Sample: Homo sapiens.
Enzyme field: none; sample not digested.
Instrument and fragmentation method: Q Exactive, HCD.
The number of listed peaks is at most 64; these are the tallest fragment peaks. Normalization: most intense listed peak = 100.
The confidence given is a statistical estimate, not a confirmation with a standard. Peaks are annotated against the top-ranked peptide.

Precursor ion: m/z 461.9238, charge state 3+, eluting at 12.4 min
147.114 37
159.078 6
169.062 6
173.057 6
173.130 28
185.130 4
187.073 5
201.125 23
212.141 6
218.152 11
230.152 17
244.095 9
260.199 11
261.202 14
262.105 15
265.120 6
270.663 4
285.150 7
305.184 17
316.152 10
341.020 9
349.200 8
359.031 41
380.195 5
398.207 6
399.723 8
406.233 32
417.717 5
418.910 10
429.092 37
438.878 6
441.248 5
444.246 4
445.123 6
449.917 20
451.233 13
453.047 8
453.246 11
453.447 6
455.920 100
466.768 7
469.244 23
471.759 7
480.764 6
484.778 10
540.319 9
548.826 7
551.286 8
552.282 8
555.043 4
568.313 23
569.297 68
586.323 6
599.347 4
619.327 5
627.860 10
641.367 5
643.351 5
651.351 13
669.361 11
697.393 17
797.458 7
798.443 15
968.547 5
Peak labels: 147.114 is y(1), 159.078 is a(2), 169.062 is b(2)-H2O, 187.073 is b(2), 201.125 is y(2)-NH3, 212.141 is internal TK-H2O, 218.152 is y(2), 230.152 is internal TK, 265.120 is internal YT, 285.150 is y(5)^2, 305.184 is y(3), 349.200 is y(6)^2, 398.207 is b(4)-H2O, 399.723 is y(7)^2, 406.233 is y(4), 418.910 is y(12)^3, 455.920 is precursor-H2O^3, 469.244 is b(5)-H2O, 480.764 is b(9)-H2O^2, 484.778 is y(9)^2, 548.826 is y(10)^2, 551.286 is y(5)-H2O, 568.313 is b(6)-H2O, 569.297 is y(5), 586.323 is b(6), 599.347 is y(11)^2, 619.327 is b(12)^2, 627.860 is y(12)^2, 669.361 is b(7)-H2O, 697.393 is y(6), 797.458 is b(8)-H2O, 798.443 is y(7), 968.547 is y(9)
Peptide call: EGTKAVTKYTSAK, 99%
Modifications: none | Molecular formula: C60H102N16O21 | Calculated monoisotopic mass: 1382.7405 Da | Error: +6.5 ppm | Bonds covered: 11 of 12 | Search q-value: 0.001 | Stretches of unproven order: A5-V6